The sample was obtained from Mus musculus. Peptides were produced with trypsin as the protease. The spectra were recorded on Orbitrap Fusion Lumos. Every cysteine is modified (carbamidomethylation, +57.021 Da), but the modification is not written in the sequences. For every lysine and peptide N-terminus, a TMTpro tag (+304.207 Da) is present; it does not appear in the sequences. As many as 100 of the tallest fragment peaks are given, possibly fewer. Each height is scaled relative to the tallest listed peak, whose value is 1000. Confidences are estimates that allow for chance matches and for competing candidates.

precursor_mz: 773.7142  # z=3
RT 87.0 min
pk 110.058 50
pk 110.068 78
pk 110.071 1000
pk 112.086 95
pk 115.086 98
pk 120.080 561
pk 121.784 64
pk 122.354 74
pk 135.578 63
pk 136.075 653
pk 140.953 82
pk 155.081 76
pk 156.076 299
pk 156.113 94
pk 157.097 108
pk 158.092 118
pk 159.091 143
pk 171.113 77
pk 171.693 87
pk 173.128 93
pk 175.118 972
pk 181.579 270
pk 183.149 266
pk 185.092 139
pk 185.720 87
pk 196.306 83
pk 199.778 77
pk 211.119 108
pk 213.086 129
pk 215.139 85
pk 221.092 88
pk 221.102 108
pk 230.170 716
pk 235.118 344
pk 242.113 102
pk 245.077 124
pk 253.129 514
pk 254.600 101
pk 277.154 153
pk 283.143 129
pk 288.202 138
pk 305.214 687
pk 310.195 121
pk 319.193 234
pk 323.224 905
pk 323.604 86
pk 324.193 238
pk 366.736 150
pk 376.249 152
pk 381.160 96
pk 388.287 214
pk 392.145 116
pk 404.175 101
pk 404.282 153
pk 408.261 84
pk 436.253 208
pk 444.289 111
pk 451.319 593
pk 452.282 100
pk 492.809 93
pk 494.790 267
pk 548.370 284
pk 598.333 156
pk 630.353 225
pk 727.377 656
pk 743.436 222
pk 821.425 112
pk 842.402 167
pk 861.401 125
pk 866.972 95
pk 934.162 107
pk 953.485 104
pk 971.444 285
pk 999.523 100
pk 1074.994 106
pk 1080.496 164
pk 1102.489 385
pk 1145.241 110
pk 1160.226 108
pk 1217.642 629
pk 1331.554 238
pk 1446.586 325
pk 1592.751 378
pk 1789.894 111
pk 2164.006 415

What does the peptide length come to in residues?
It contains 16 residues.

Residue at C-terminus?
Arginine, i.e. R.

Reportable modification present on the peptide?
No reportable modification.

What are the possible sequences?
RGEIIDNDMEDEFYLR
Estimated confidence: 99%

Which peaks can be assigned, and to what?
- y1, 175.118
- cleaved tag, 305.214
- y5, 727.377
- Y immonium, 136.075
- b8, 1217.642
- F immonium, 120.080
- y8, 1102.489
- b11, 1592.751
- y11, 1446.586
- y7, 971.444
- b6^2, 494.790
- b3^2, 324.193
- y10, 1331.554
- b3-NH3, 630.353
- b4-NH3, 743.436
- y6, 842.402
- y4, 598.333
- y2, 288.202
- b12^2, 861.401
- y1-NH3, 158.092
- int. DEF, 392.145
- R-NH3 immonium, 112.086

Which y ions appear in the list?
y1, y2, y4, y5, y6, y7, y8, y10 and y11.

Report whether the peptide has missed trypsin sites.
The enzyme failed to cut after R1, giving a count of 1.

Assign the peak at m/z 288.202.
m/z: 288.202 | Ion: y2 | Description: the last 2 residues (LR), charge 1+

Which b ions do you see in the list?
b3, b6, b8, b11 and b12.